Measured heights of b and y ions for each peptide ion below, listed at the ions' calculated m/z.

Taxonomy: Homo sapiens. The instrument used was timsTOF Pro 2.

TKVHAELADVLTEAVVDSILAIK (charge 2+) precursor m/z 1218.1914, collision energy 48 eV
```text
331.234, 22 [y3+]
644.434, 96 [y6+]
850.478, 24 [b8+]
1028.635, 52 [y10+]
1064.573, 100 [b10+]
```

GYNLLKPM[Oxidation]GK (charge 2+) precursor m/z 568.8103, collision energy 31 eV
```text
335.135, 42 [b3+]
448.219, 100 [b4+]
448.222, 48 [y4+]
576.317, 18 [y5+]
689.398, 45 [b6+]
689.401, 44 [y6+]
802.486, 17 [y7+]
916.528, 27 [y8+]
933.486, 8 [b8+]
```

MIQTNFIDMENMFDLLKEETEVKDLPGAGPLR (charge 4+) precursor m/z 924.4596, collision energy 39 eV
```text
373.190, 35 [b3+]
474.238, 34 [b4+]
512.301, 68 [y10++]
561.835, 50 [y11++]
570.336, 95 [y6+]
667.389, 18 [y7+]
676.880, 92 [y13++]
741.402, 55 [y14++]
780.473, 34 [y8+]
926.512, 42 [y17++]
1114.102, 100 [y20++]
1222.563, 44 [b20++]
1236.644, 40 [y22++]
1424.199, 94 [y25++]
1480.741, 32 [y26++]
```

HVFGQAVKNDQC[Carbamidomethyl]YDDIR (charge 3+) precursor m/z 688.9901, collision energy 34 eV
```text
288.203, 80 [y2+]
384.203, 47 [b3+]
403.230, 100 [y3+]
441.224, 13 [b4+]
491.267, 13 [b9++]
518.257, 83 [y4+]
548.780, 72 [b10++]
569.283, 29 [b5+]
640.320, 13 [b6+]
663.791, 80 [y10++]
681.320, 88 [y5+]
739.389, 59 [b7+]
841.351, 72 [y6+]
841.384, 67 [y14++]
867.484, 57 [b8+]
889.384, 76 [b15++]
914.918, 60 [y15++]
964.452, 48 [y16++]
969.409, 69 [y7+]
981.526, 15 [b9+]
1084.436, 33 [y8+]
1096.553, 16 [b10+]
1198.479, 27 [y9+]
1326.574, 15 [y10+]
1425.643, 32 [y11+]
```